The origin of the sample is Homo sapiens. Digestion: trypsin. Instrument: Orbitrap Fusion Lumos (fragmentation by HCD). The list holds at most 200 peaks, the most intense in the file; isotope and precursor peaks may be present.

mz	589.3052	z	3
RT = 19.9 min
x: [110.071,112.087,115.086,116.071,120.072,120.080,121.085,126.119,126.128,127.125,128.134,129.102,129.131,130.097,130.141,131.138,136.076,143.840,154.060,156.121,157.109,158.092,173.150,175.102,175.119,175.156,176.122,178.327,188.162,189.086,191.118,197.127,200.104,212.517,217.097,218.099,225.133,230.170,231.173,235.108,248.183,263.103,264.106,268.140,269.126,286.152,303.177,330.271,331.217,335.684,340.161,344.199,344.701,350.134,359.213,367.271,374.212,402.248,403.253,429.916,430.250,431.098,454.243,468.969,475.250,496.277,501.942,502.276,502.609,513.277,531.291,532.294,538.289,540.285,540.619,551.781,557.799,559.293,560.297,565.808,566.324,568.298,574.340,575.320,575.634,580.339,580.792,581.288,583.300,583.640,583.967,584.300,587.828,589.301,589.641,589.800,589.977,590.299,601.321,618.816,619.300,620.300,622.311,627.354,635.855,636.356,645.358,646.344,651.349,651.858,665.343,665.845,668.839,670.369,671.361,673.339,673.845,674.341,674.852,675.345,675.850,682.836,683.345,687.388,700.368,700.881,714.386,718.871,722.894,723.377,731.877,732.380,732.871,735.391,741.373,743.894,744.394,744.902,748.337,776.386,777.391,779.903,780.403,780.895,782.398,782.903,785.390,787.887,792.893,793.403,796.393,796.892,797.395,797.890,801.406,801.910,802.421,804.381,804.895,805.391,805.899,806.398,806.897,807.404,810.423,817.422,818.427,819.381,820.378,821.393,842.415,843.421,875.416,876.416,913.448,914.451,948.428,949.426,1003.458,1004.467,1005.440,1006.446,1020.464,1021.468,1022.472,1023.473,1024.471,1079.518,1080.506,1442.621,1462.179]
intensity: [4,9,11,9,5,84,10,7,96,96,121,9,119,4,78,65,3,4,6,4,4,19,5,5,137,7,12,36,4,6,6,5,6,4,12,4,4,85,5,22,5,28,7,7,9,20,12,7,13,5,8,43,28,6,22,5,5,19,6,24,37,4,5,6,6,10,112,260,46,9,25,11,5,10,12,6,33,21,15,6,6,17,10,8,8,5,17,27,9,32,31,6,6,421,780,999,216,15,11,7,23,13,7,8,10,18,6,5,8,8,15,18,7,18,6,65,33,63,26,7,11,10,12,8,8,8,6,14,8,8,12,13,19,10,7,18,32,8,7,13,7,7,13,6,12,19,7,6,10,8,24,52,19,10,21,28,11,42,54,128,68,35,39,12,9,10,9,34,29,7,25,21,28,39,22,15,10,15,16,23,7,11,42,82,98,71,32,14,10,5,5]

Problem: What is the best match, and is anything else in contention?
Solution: FDSEK(+229.16)AGDREVQR
Confidence: 0.99
Lower-ranked matches: none in contention

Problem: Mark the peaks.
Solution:
175.119 → y1
128.134 → reporter ion
129.131 → reporter ion
501.942 → y11³⁺
126.128 → reporter ion
127.125 → reporter ion
230.170 → cleaved tag
120.080 → imm. F
130.141 → reporter ion
131.138 → reporter ion
344.199 → y5²⁺
583.640 → prec-NH3³⁺
801.910 → y12-NH3²⁺ 13C
263.103 → b2
344.701 → y5²⁺ 13C
531.291 → y4
842.415 → y7-NH3
796.393 → b12²⁺
235.108 → a2
913.448 → y8-NH3
843.421 → y7-NH3 13C
801.406 → y12-NH3²⁺
286.152 → y2-NH3
402.248 → y3
158.092 → y1-NH3
743.894 → y11-NH3²⁺
670.369 → y5-NH3
914.451 → y8-NH3 13C
1079.518 → b8
732.380 → b11²⁺
540.619 → y12³⁺ 13C
303.177 → y2
176.122 → y1 13C
532.294 → y4 13C
574.340 → int(SEK(+229.16))
121.085 → imm. F 13C
540.285 → y12³⁺
682.836 → b10²⁺
635.855 → y9-NH3²⁺
583.300 → prec-H2O³⁺
112.087 → imm. R-NH3
513.277 → y4-H2O
687.388 → y5
723.377 → b11-H2O²⁺
700.368 → y10-NH3²⁺
785.390 → y6-NH3
126.119 → reporter ion
264.106 → b2 13C
787.887 → b12-NH3²⁺
350.134 → b3
403.253 → y3 13C
231.173 → cleaved tag 13C
335.684 → y5-NH3²⁺
454.243 → b6²⁺
157.109 → y1-H2O